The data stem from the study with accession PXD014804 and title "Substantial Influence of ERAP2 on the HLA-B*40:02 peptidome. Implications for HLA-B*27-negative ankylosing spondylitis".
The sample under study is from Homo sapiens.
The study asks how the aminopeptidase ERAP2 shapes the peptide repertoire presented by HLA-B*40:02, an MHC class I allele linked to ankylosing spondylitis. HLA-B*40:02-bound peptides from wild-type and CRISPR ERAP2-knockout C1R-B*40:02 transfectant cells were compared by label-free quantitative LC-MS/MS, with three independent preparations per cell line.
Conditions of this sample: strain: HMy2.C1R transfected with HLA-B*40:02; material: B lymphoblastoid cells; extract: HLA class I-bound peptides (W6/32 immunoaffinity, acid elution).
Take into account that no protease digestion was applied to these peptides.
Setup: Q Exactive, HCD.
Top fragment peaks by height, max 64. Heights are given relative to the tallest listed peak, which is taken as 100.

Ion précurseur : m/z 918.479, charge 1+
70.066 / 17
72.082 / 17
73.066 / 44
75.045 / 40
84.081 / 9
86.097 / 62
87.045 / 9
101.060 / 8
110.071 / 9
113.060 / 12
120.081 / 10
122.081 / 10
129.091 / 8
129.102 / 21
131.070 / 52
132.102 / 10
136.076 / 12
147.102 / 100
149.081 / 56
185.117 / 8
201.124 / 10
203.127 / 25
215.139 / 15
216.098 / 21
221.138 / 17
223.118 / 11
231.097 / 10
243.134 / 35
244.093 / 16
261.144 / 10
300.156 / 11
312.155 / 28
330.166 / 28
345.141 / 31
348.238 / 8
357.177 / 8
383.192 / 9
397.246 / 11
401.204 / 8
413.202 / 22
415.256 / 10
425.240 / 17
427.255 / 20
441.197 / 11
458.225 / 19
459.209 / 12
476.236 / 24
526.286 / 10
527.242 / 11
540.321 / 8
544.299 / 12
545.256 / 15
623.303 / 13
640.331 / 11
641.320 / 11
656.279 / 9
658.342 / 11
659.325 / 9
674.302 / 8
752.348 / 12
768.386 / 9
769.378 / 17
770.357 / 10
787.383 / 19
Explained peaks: 132.102 = y_1+ +L, 261.144 = y_2+ +E, 476.236 = y_4+ +TN, 243.134 = b_2+ +LE, 330.166 = b_3+ +S, 544.299 = b_5+ +IT, 658.342 = b_6+ +N, 787.383 = b_7+ +E, 357.177 = y_3-H2O+, 458.225 = y_4-H2O+, 459.209 = y_4-NH3+, 659.325 = y_6-NH3+, 425.240 = b_4-H2O+, 526.286 = b_5-H2O+, 640.331 = b_6-H2O+, 641.320 = b_6-NH3+, 769.378 = b_7-H2O+, 770.357 = b_7-NH3+, 215.139 = a_2+, 345.141 = internal TNE, 86.097 = L/I immonium
Peptide: LESITNEL [99%]
Calculated mass: 917.4706 Da
Matched intensity: 33%
Backbone bonds with an ion: 6 of 7
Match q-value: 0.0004
Observed mass: 917.472 Da
Order not shown by the fragments: L1-E2